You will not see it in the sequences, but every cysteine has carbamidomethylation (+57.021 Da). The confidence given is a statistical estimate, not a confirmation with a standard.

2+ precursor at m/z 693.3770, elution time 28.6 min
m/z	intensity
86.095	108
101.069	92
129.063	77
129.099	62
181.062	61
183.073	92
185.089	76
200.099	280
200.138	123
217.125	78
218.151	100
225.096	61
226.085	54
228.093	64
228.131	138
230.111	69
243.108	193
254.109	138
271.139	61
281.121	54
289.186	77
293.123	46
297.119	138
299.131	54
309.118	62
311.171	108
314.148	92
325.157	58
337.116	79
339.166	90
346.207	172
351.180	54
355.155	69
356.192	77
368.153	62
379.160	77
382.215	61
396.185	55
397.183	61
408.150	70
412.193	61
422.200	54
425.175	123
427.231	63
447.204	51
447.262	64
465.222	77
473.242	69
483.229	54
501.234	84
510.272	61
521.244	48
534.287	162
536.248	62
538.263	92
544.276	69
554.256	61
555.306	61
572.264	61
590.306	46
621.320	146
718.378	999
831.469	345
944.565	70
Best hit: GAAQNIIPSSTGAAK
Confidence: very high
Formula: C58H100N18O21; Calculated mass: 1384.7310 Da; Error: +6.1 ppm; Share of listed intensity explained: 62%; Bond coverage: 11 of 14; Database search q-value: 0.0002; Measured neutral mass: 1384.739 Da; Residues the ladder does not order: G1-A2, Q4-N5, A14-K15
Peak identities:
- y8, 718.378
- y9, 831.469
- b3, 200.099
- int(QN), 243.108
- y4, 346.207
- y6, 534.287
- y7, 621.320
- int(NI), 228.131
- y2-H2O, 200.138
- b5-NH3, 425.175
- Imm-L/I, 86.095
- y7^2, 311.171
- y2, 218.151
- b6-NH3, 538.263
- int(AQN), 314.148
- a2, 101.069
- int(PSSTGA), 501.234
- b2, 129.063
- y3, 289.186
- int(QNI), 356.192
- y10, 944.565
- int(TGA), 230.111
- y5, 447.262
- int(AQNI), 427.231
- int(AAQ), 271.139
- b6, 555.306
- y8-NH3^2, 351.180

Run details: The enzyme used for digestion was trypsin.